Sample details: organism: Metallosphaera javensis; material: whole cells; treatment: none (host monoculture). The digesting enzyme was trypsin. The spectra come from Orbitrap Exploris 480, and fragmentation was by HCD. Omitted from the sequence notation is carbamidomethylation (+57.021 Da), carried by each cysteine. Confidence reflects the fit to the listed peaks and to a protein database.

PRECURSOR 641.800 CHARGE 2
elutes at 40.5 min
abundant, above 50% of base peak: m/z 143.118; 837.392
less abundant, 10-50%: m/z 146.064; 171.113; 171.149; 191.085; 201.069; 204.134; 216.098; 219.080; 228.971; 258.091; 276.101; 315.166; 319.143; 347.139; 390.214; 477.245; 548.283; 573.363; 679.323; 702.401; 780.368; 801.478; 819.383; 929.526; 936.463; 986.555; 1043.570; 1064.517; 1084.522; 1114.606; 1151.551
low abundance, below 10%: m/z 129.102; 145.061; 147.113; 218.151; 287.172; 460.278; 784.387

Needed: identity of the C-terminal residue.
Lysine [K].

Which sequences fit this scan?
MSGAVGTMASWGK (99%)

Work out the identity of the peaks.
y8 837.392, internal AV-CO 143.118, b3 276.101, internal AV 171.113, y9 936.463, b3-H2O 258.091, a2 191.085, internal SGA 216.098, b4 347.139, y3 390.214, a4 319.143, b2 219.080, y4 477.245, y12 1151.551, y11 1064.517, y2 204.134, y5 548.283, y7 780.368, internal SGAV 315.166, y6 679.323, y8-H2O 819.383, b2-H2O 201.069, y1 147.113, internal SG 145.061, y1-H2O 129.102

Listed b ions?
b2, b3 and b4.

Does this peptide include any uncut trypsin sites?
No missed sites.

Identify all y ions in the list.
y1, y2, y3, y4, y5, y6, y7, y8, y9, y11 and y12.

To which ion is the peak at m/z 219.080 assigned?
m/z: 219.080 | Ion: b2 | Description: the first 2 residues (MS), charge 1+